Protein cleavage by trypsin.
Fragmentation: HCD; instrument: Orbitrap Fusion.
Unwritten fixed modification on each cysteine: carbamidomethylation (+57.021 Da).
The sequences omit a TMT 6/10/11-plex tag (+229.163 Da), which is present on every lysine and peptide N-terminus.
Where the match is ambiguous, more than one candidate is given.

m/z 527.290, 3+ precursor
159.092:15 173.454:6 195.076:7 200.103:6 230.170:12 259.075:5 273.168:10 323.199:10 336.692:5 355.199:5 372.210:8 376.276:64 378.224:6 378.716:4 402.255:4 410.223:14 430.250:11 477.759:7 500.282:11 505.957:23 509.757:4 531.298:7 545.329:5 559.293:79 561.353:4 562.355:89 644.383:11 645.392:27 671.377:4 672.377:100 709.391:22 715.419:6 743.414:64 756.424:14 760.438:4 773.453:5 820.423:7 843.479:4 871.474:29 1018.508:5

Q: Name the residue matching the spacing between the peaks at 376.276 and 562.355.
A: The gap comes to 186.079. The residue that fits is tryptophan (W), residue mass 186.079.

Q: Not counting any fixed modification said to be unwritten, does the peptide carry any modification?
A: Yes, oxidation on M7.

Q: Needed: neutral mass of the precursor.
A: Using (m/z − 1.00728) × 3, the mass is 1578.848 Da.

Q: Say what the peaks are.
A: 376.276 = y1+; 562.355 = y2+; 709.391 = y3+; 355.199 = y3++; 430.250 = b2+; 559.293 = b3+; 672.377 = b4+; 743.414 = b5+; 871.474 = b6+; 1018.508 = b7+; 545.329 = y2-NH3+; 273.168 = y2-NH3++; 645.392 = y3-CH4SO+; 323.199 = y3-CH4SO++; 773.453 = y4-CH4SO+; 820.423 = y4-NH3+; 402.255 = a2+; 531.298 = a3+; 644.383 = a4+; 715.419 = a5+; 843.479 = a6+; 505.957 = precursor-CH4SO+++; 200.103 = internal AQ; 159.092 = W immonium; 230.170 = cleaved tag

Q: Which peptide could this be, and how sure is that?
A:
* AEELAQM[Oxidation]WK [very high, 99%]

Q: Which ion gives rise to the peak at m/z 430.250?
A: At m/z 430.250: b2+, corresponding to the first 2 residues (AE), charge 1+.